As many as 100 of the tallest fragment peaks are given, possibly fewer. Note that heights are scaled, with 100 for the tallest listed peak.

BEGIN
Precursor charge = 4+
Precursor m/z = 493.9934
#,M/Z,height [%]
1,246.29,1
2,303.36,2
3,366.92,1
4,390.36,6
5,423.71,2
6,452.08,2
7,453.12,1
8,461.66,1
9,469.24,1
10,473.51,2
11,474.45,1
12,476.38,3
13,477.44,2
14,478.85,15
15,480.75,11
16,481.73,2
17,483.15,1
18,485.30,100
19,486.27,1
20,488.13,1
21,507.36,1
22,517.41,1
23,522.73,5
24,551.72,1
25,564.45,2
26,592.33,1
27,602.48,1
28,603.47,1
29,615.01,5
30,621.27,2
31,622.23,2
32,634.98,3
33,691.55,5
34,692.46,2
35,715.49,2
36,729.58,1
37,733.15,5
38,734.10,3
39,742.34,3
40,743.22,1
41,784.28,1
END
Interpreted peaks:
390.36 y3
691.55 b11++
733.15 b12-H2O++
615.01 y15+++
742.34 b12++
634.98 b10++
564.45 y9++
Proposed peptide: MKLDDENWHVLTTSQR [99%]
Formula: C84H133N25O28S | Calculated monoisotopic mass: 1971.9473 Da | Precursor mass error: -1.4 ppm | Bonds covered: 6 of 15 | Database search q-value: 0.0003 | Neutral mass: 1971.944 Da

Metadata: Species in the dataset: Bathymodiolus thermophilus and Bathymodiolus azoricus. Experimental condition: material: gill tissue. The digest was prepared with trypsin. Low-resolution MS/MS; allow 0.5 m/z on fragment masses.